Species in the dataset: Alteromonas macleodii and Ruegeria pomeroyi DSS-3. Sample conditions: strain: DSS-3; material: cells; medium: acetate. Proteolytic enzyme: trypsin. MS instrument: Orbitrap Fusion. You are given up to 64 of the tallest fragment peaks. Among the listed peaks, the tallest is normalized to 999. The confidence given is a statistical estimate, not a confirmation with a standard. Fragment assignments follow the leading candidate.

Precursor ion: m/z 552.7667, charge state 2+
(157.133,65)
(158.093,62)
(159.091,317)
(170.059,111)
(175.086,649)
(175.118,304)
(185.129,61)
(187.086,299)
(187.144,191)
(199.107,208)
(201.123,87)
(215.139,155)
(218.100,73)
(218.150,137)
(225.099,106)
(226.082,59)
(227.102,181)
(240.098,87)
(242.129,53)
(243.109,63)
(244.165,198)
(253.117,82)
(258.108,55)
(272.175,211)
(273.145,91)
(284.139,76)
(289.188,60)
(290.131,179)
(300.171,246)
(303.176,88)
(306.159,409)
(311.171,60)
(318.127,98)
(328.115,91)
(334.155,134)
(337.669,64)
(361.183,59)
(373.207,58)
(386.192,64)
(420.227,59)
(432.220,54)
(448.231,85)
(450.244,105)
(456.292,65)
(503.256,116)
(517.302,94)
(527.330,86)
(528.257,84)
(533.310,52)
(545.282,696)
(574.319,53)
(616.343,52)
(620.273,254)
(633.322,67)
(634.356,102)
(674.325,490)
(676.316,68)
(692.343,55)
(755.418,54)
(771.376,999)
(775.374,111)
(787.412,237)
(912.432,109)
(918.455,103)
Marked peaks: 175.118: y1 +R | 448.231: y3 +C(+57.02)L | 674.325: y5 +PE | 337.669: y5++ | 787.412: y6 +L | 918.455: y7 +M | 318.127: b2 +WM | 528.257: b4 +LP | 158.093: y1-NH3 | 290.131: a2 | 159.091: Imm-W
Assignment: WMLPEC(+57.02)LR
Conf.: fairly confident
Could also be: FWPEPWSR - doubtful
More than one peptide fits the precursor and some of the fragments.
Mods: carbamidomethylation on C6 | Molecular formula: C49H77N13O12S2 | Theoretical neutral mass: 1103.5256 Da | Error: -6.1 ppm | Intensity explained: 21% | Protein: Adenylate/guanylate cyclase (SPOA0207, Q5LL22) | Residues: 993-1000 | Measured neutral mass: 1103.519 Da | Order taken from the database: C6-L7
Looks chimeric with: QNLLTLMAAK, 2+, precursor 551.82. Ions: 218.150: y2 | 243.109: b2 | 289.188: y3 | 420.227: y4 | 533.310: y5 | 634.356: y6